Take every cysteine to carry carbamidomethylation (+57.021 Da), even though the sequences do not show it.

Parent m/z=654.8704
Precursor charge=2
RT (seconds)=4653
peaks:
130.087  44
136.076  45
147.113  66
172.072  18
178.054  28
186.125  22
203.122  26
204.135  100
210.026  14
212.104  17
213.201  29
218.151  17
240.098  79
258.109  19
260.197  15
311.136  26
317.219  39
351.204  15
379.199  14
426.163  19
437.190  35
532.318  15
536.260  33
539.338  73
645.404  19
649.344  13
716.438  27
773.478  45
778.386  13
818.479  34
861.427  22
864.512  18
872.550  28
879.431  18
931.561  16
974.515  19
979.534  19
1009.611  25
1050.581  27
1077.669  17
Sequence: [Carbamyl]-QQHVIETLIGK
Confidence: 90%
Mods: carbamylation on the N-terminus
Calculated monoisotopic mass: 1307.7197 Da
Matched intensity: 46%
Bond coverage: 10 of 10
Protein: T-complex protein 1 subunit epsilon (CCT5, P48643)
Location: 503-513
Precursor neutral mass: 1307.726 Da
Stretches of unproven order: none
Explained peaks:
- 147.113: y1
- 204.135: y2
- 317.219: y3
- 773.478: y7
- 872.550: y8
- 1009.611: y9
- 172.072: b1
- 437.190: b3
- 536.260: b4
- 649.344: b5
- 778.386: b6
- 879.431: b7
- 130.087: y1-NH3
- 186.125: y2-H2O
- 861.427: b7-H2O
- 974.515: b8-H2O

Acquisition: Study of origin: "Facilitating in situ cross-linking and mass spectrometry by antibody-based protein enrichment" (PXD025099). Organism: Homo sapiens. Sample conditions: treatment: no cross-linker; extract: anti-CCT antibody immunoprecipitation. Cleaved with trypsin. Data were collected with HCD fragmentation on Q Exactive HF.